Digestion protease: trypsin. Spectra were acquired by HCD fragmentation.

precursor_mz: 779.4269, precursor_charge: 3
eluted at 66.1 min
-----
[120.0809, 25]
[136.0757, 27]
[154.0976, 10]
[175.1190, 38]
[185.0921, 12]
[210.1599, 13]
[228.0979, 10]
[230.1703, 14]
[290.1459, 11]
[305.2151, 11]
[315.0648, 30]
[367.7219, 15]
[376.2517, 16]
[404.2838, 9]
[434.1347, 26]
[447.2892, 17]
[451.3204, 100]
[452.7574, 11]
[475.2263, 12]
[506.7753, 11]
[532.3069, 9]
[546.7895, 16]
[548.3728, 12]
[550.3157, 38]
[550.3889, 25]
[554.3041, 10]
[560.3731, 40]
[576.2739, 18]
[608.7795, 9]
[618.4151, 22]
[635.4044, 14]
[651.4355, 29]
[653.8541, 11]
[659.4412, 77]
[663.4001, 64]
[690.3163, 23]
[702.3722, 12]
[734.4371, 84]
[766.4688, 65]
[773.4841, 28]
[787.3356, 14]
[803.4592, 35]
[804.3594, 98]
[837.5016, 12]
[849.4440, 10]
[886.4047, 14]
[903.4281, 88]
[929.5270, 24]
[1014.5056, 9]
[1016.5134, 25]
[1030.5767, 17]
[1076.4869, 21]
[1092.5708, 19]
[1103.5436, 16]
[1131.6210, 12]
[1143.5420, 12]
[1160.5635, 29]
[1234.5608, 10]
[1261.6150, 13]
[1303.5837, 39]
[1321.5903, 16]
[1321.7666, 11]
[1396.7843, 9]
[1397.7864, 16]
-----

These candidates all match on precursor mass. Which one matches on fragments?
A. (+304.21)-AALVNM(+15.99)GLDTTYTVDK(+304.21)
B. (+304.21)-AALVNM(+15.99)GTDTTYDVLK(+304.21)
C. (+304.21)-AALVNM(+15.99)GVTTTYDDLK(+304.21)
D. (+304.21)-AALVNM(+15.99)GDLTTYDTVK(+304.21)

(+304.21)-AALVNM(+15.99)GDLTTYDTVK(+304.21) (D). Count the b and y ions that match: 10 for A, 6 for B, 6 for C and 13 for D.

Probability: 0.99
Interpreted peaks: 136.0757 (Y immonium) | 305.2151 (whole tag) | 376.2517 (b1) | 434.1347 (NM(+15.99)GD internal) | 447.2892 (b2) | 451.3204 (y1) | 550.3889 (y2) | 560.3731 (b3) | 651.4355 (y3) | 659.4412 (b4) | 766.4688 (y4) | 773.4841 (b5) | 929.5270 (y5) | 1030.5767 (y6) | 1092.5708 (b8) | 1131.6210 (y7)